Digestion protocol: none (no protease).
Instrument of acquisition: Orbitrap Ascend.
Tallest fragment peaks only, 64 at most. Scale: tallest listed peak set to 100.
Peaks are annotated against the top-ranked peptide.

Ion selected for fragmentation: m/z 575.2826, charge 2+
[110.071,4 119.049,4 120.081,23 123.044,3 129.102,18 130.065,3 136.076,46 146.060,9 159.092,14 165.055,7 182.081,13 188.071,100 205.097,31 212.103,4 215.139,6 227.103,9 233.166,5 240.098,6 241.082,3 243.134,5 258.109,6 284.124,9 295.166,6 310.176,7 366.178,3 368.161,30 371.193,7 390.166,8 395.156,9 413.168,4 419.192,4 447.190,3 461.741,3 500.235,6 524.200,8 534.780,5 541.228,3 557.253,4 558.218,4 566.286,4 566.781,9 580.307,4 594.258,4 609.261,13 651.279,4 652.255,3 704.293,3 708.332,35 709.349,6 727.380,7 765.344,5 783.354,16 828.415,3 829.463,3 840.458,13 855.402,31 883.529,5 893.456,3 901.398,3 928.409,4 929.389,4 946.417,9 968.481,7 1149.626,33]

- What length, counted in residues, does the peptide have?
  Length: 9 residues.

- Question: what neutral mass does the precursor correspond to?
  That works out to 1148.551 Da: (m/z − 1.00728) × 2.

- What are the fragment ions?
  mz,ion
182.081,y1 +Y
295.166,y2 +L
609.261,b5
708.332,b6 +V
855.402,b7 +F
968.481,b8 +L
419.192,b7-H2O^2+
110.071,imm H
120.081,imm F
136.076,imm Y

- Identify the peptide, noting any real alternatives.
  HVDEQVFLY, high
Probably mixed in: IEQEGPEYW (2+, m/z 575.76): y1 205.097, b2 243.134, y2 368.161, b3 371.193, b4 500.235, b5 557.253, y4 594.258, y5 651.279, b7 783.354, b8 946.417